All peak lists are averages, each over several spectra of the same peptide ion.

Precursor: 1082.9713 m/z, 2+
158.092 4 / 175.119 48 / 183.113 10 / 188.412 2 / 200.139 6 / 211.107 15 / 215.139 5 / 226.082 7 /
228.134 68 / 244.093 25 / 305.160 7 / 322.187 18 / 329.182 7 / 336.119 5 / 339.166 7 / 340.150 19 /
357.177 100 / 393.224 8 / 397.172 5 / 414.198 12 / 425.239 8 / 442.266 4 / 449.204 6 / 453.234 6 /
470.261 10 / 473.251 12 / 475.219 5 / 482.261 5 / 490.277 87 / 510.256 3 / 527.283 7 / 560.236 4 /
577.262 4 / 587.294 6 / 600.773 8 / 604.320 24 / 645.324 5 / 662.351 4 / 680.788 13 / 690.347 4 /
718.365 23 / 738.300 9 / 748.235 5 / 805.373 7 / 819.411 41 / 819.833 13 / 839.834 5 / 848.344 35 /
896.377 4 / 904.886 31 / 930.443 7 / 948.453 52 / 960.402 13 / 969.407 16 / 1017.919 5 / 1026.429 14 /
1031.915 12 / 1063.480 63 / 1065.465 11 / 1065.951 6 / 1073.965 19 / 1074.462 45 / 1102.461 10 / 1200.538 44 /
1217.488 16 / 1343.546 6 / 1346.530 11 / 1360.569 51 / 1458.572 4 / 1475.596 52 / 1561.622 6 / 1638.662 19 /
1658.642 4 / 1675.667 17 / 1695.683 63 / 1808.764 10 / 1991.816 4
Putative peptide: LNELGYDC[Carbamidomethyl]HDETNNPAFR - almost certain
Modifications: carbamidomethylation on C8; Formula: C91H133N27O33S; Calculated monoisotopic mass: 2163.9280 Da; Explained intensity: 93%; Bond coverage: 17 of 17
Explained peaks:
- b3, 357.177
- y4, 490.277
- b2, 228.134
- y14, 1695.683
- y9, 1063.480
- y8, 948.453
- y12, 1475.596
- y11, 1360.569
- y1, 175.119
- prec-NH3^2, 1074.462
- y10, 1200.538
- y7, 819.411
- y14^2, 848.344
- y15^2, 904.886
- int NE, 244.093
- y5, 604.320
- y6, 718.365
- y13, 1638.662
- prec-H2O^2, 1073.965
- b3-NH3, 340.150
- y2, 322.187
- b14, 1675.667
- y16^2, 969.407
- b10, 1217.488
- b2-NH3, 211.107
- y17^2, 1026.429
- y11^2, 680.788
- y16-H2O^2, 960.402
- y13^2, 819.833
- int NELG, 414.198
- y4-NH3, 473.251
- b11, 1346.530
- y15, 1808.764
- b9, 1102.461
- b4, 470.261
- y12^2, 738.300
- y3, 393.224
- y10^2, 600.773
- b7, 805.373
- y8-H2O, 930.443
- a3, 329.182
- b5, 527.283
- b3-H2O, 339.166
- y2-NH3, 305.160
- int NE-H2O, 226.082
- y5-NH3, 587.294
- b4-NH3, 453.234
- b13, 1561.622
- int LGYD, 449.204
- y11-NH3, 1343.546
- a2, 200.139
- int GYD, 336.119
- y14-NH3^2, 839.834
- y17-NH3^2, 1017.919
- y15-NH3^2, 896.377
- y12-NH3, 1458.572
- y1-NH3, 158.092
- a4, 442.266
- b6, 690.347
- b14-NH3, 1658.642
- a6, 662.351
- b5-NH3, 510.256

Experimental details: The origin of the sample is Escherichia coli. Method used for fragmentation: HCD.